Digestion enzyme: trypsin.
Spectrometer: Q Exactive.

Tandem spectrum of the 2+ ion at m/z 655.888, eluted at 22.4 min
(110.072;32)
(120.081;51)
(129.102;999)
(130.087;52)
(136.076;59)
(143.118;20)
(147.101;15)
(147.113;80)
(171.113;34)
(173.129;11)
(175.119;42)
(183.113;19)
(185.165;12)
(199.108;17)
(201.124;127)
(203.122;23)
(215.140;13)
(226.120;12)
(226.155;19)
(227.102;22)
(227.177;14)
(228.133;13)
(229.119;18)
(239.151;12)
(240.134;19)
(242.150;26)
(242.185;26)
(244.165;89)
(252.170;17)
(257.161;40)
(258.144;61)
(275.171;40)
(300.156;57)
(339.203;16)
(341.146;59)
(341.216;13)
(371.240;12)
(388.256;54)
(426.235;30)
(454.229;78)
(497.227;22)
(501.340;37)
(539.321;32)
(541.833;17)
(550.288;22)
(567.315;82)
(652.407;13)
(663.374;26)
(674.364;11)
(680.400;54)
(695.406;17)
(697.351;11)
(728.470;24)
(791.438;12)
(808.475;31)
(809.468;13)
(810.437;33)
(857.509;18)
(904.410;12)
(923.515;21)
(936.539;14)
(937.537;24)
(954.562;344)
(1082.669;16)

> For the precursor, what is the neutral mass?
1309.761 Da, obtained as 2 × (m/z − 1.00728).

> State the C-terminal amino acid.
Lysine [K].

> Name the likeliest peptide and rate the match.
#1 DLKPENILLQK 99%

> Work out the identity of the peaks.
y1 147.113; y2 275.171; y3 388.256; y4 501.340; y6 728.470; y7 857.509; y8 954.562; y9++ 541.833; b2 229.119; b6 697.351; b7 810.437; b8 923.515; y1-H2O 129.102; y1-NH3 130.087; y2-H2O 257.161; y2-NH3 258.144; y8-NH3 937.537; b3-H2O 339.203; a2 201.124; internal PEN 341.146; internal NIL 341.216; internal PENI 454.229; internal PENIL 567.315; internal PENILL 680.400